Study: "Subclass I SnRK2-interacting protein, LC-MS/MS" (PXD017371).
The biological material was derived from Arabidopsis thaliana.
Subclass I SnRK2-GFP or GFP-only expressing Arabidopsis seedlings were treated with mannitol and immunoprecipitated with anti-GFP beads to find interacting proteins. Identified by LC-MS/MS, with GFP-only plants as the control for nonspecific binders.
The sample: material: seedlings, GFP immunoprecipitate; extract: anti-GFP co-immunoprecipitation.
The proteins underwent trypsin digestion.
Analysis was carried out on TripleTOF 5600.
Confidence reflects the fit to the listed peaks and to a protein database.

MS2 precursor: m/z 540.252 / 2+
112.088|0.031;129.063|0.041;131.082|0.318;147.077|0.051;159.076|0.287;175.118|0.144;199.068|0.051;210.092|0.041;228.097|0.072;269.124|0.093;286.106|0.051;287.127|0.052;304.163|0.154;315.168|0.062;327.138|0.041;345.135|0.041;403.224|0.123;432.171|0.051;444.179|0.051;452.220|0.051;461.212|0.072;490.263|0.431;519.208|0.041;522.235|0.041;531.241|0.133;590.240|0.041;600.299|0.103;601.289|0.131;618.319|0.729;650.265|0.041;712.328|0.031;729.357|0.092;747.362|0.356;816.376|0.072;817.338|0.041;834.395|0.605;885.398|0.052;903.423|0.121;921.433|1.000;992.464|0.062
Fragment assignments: y1 +R at 175.118, y2 +E at 304.163, y3 +V at 403.224, y4 +S at 490.263, y5 +Q at 618.319, y6 +E at 747.362, y7 +S at 834.395, y8 +S at 921.433, y8^2 at 461.212, y9 +A at 992.464, b2 +SA at 159.076, b6 at 590.240, y5-NH3 at 601.289, y6-H2O at 729.357, y7-H2O at 816.376, y8-H2O at 903.423, b3-H2O at 228.097, b5-H2O at 444.179, a2 at 131.082, parent-H2O^2 at 531.241, int(QSV) at 315.168, int(SSEQ) at 432.171, immonium R-NH3 at 112.088
Call: SASSEQSVER
Assignment confidence: 0.99
Modifications: none; Elemental formula: C41H70N14O20; Theoretical neutral mass: 1078.4891 Da; Bond coverage: 9 of 9; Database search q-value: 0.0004; Precursor neutral mass: 1078.489 Da; Stretches of unproven order: none